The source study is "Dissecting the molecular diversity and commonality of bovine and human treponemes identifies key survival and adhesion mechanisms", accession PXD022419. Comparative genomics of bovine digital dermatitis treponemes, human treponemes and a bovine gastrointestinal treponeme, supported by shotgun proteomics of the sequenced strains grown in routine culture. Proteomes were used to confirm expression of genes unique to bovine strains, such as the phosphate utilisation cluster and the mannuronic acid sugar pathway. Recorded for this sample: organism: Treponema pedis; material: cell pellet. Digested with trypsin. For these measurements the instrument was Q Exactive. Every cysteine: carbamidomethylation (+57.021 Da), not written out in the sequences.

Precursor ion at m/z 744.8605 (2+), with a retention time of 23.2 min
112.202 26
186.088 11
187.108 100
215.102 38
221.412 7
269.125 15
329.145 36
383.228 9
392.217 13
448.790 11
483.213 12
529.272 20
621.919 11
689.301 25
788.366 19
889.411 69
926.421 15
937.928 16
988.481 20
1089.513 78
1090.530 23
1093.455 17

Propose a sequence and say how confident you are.
DVNATVTVCHSGTK
Confidence: secure, 99%
Competing matches: none found

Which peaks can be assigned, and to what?
a2: 187.11
y8: 889.41
b2: 215.10
b3: 329.15
y6: 689.30
y5: 529.27
y9: 988.48
y7: 788.37
y4: 392.22
b5-18: 483.21
internal NA: 186.09

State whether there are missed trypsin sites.
Missed cleavages: none.